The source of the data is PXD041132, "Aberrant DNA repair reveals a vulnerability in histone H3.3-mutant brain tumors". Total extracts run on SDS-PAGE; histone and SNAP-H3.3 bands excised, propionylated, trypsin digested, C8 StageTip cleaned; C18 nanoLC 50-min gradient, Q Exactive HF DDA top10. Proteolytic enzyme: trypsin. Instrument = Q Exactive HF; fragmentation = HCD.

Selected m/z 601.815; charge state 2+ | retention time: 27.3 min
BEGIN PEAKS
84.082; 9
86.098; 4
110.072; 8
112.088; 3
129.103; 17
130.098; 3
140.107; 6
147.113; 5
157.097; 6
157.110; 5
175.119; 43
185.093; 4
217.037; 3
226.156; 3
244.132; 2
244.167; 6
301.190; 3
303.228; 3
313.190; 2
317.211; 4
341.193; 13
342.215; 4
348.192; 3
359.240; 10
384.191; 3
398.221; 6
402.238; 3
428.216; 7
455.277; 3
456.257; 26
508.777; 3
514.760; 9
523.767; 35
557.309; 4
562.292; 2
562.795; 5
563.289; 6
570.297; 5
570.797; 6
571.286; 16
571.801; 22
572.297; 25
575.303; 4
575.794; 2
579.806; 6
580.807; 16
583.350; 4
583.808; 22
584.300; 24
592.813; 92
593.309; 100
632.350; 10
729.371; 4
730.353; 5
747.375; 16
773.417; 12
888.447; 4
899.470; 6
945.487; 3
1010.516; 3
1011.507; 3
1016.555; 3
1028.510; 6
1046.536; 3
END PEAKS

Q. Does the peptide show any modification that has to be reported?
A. None.

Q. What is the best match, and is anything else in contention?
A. RALDDTARER [98%]

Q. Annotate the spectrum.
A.
175.119 → y1
632.350 → y5
747.375 → y6
523.767 → y9 2+
456.257 → b4
571.286 → b5
899.470 → b8
1028.510 → b9
514.760 → b9 2+
157.110 → y1-H2O
729.371 → y6-H2O
730.353 → y6-NH3
592.813 → prec-H2O 2+
593.309 → prec-NH3 2+
86.098 → imm(L/I)
112.088 → imm(R-NH3)

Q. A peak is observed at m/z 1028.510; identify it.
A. Assignment for m/z 1028.510: b9, i.e. the first 9 residues (RALDDTARE), charge 1+.